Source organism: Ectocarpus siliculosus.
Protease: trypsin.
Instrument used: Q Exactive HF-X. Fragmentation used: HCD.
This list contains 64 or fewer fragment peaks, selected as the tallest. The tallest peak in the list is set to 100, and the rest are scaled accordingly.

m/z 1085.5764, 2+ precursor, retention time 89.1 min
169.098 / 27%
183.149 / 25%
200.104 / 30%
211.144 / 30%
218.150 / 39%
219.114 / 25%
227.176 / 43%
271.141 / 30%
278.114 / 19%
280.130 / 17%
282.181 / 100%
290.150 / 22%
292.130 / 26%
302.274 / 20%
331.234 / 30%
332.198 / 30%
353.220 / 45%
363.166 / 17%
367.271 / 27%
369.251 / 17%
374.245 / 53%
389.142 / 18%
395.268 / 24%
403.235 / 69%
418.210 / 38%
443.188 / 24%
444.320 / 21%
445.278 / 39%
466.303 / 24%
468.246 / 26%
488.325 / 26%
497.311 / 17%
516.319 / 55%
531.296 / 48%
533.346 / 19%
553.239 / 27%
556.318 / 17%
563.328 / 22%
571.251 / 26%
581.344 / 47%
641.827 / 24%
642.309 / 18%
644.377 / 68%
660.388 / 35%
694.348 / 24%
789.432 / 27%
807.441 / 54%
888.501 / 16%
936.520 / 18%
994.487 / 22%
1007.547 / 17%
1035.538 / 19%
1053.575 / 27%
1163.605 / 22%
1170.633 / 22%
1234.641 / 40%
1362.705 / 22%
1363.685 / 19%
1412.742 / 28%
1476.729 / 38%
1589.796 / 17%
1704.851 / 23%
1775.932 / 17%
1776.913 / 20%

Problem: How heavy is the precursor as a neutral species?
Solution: 2169.138 Da, the result of (m/z minus 1.00728) times 2.

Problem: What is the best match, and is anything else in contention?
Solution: LPALADLNQAQM[Oxidation]VESELLAK
P(correct): 0.99

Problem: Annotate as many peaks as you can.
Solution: y_2 = 218.150, y_3 = 331.234, y_4 = 444.320, y_6 = 660.388, y_7 = 789.432, y_8 = 888.501, y_9 = 1035.538, y_10 = 1163.605, y_11 = 1234.641, y_12 = 1362.705, y_13 = 1476.729, y_14 = 1589.796, y_15 = 1704.851, b_2 = 211.144, b_3 = 282.181, b_4 = 395.268, b_5 = 466.303, b_9 = 936.520, b_10 = 1007.547, y_11-CH4SO = 1170.633, y_13-CH4SO = 1412.742, b_6-H2O = 563.328, b_13-H2O = 1363.685, a_2 = 183.149, a_4 = 367.271, precursor-CH4SO²⁺ = 1053.575, internal-PALA = 353.220, internal-PALAD = 468.246

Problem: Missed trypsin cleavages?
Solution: Missed sites: 0.

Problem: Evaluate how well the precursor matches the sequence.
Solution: Taking 1085.5748 as the calculated m/z, the error equals +1.4 ppm.